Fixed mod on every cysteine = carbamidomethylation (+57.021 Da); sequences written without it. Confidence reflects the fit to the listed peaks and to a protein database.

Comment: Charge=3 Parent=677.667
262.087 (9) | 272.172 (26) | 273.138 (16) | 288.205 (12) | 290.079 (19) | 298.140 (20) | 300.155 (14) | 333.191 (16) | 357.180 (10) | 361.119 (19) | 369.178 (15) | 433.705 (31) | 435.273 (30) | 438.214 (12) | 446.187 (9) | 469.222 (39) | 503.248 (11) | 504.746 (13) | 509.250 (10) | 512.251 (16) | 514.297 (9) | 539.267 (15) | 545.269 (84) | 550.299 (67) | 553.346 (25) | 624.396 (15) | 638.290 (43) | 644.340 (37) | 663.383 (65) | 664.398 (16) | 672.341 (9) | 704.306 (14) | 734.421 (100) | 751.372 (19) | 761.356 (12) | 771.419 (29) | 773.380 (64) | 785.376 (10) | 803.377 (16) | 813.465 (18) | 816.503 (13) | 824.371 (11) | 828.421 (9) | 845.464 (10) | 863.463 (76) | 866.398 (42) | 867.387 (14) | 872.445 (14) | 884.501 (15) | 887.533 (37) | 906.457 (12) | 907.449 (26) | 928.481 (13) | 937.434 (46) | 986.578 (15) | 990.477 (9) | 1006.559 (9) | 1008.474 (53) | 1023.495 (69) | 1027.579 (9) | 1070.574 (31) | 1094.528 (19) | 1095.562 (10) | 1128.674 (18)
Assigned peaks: {"y3 +SAR": 333.19, "y5 +PD": 545.27, "y5 2+": 273.14, "y6 +V": 644.34, "y7 +E": 773.38, "y8 +V": 872.45, "b7": 704.31, "b8 +V": 803.38, "b8-H2O": 785.38}
Candidates, best first: {"SSDTAELVLENVEVPDSAR": "probable"}
Theoretical neutral mass: 2029.9804 Da
Explained intensity: 17%
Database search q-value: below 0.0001
From protein: Cyclohex-1-ene-1-carbonyl-CoA dehydrogenase (HNV28_13065, A0A7Y4MR75)
Residues: 206-224
Taxon: Myxococcus xanthus

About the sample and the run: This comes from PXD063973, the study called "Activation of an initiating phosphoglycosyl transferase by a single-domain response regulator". Species sampled: Myxococcus xanthus DK 1622. The sample: strain: DK1622 background; material: cells. Enzyme: trypsin. Spectra were recorded on Orbitrap Exploris 480 using HCD fragmentation.